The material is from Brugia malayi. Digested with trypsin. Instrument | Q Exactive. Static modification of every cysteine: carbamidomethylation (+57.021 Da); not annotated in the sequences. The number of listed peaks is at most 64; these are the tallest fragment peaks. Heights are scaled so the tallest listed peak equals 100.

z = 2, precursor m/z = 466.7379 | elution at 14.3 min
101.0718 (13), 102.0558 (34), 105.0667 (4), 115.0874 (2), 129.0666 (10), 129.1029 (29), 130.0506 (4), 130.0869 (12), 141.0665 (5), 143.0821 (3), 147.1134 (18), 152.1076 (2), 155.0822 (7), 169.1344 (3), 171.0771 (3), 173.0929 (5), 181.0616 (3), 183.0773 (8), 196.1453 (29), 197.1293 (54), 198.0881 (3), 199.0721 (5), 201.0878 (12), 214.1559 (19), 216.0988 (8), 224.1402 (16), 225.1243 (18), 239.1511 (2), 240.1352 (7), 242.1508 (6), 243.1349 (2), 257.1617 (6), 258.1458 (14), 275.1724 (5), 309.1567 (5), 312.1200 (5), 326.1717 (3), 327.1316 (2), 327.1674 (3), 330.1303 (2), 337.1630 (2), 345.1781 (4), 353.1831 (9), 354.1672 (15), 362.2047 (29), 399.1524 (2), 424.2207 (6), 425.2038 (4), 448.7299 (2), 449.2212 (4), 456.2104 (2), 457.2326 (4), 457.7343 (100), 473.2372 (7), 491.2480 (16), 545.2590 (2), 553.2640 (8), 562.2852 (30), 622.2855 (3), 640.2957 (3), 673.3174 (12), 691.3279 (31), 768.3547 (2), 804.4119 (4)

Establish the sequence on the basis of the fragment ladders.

The precursor, m/z 466.7379 with charge state 2+, has neutral mass 931.461 Da.

Starting from water plus a proton (19.018), the y series reads from the C-terminus:
y1 147.1134: +128.0956 = K
y2 275.1724: +128.0590 = Q
y3 362.2047: +87.0323 = S
y4 491.2480: +129.0433 = E
y5 562.2852: +71.0372 = A
y6 691.3279: +129.0427 = E
y7 804.4119: +113.0840 = L/I
From the last y ion up to MH+: 128.06 = Q

The spectrum is assigned to QLEAESQK, calculated mass 931.461 Da. The masses do not tell L from I, so that choice is not read from the ladders.

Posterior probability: 99%
Peak assignments:
101.0718 a1
102.0558 immonium E
129.1029 y1-H2O
130.0869 y1-NH3
147.1134 y1
173.0929 int(EA-CO)
183.0773 int(EA-H2O)
198.0881 int(SQ-H2O)
201.0878 int(EA)
214.1559 a2
216.0988 int(SQ)
224.1402 b2-H2O
225.1243 b2-NH3
242.1508 b2
243.1349 int(LE)
257.1617 y2-H2O
258.1458 y2-NH3
275.1724 y2
312.1200 int(EAE-H2O)
330.1303 int(EAE)
337.1630 y6-H2O 2+
345.1781 y3-NH3
353.1831 b3-H2O
354.1672 b3-NH3
362.2047 y3
424.2207 b4-H2O
425.2038 b4-NH3
457.7343 p-H2O 2+
473.2372 y4-H2O
491.2480 y4
545.2590 y5-NH3
553.2640 b5-H2O
562.2852 y5
640.2957 b6-H2O
673.3174 y6-H2O
691.3279 y6
768.3547 b7-H2O
804.4119 y7